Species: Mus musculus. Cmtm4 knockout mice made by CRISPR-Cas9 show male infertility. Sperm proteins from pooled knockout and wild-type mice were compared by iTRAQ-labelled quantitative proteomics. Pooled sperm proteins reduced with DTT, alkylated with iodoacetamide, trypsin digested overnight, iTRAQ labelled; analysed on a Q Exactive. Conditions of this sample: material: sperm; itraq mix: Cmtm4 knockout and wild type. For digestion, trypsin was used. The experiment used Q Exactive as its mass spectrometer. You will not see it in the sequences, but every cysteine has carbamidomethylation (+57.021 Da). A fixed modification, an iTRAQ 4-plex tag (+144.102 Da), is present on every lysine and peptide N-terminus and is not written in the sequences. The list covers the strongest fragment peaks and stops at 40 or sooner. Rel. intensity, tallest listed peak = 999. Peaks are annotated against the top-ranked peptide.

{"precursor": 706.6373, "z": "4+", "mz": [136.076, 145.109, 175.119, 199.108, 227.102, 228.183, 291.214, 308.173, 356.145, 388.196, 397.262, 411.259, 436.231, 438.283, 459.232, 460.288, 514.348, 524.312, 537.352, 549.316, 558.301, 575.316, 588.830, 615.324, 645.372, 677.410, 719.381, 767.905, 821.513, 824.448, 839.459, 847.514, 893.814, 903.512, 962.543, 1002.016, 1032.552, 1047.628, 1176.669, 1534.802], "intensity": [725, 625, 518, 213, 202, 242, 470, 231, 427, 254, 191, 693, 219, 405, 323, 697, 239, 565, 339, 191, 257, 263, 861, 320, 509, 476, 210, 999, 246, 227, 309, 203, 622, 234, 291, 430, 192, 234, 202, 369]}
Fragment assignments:
| m/z | ion |
|---|---|
| 767.905 | y12^2+ |
| 588.830 | b8^2+ |
| 136.076 | Y immonium |
| 460.288 | y4 |
| 411.259 | b5^2+ |
| 145.109 | whole tag |
| 524.312 | b7^2+ |
| 175.119 | y1 |
| 645.372 | b9^2+ |
| 1002.016 | y16^2+ |
| 356.145 | PEE internal |
| 1534.802 | y12 |
| 839.459 | y20^3+ |
| 575.316 | y5 |
| 821.513 | b5 |
| 514.348 | AGLK internal |
| 308.173 | b1 |
| 436.231 | b3 |
| 199.108 | PT internal |
| 719.381 | y11^2+ |
| 847.514 | y6 |
| 227.102 | PE internal |
| 549.316 | b4 |
Shortlist:
1) YAGLKPEELPTCESLKDTIAR, 99%
Mods: only the fixed ones
Chemical formula: C116[13C]9H207N30[15N]3O38S
Mass error: -0.4 ppm
Explained intensity: 65%
Bonds covered: 12 of 20
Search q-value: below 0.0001
From protein: Phosphoglycerate mutase 2 (Pgam2, O70250)
Protein positions: 142-162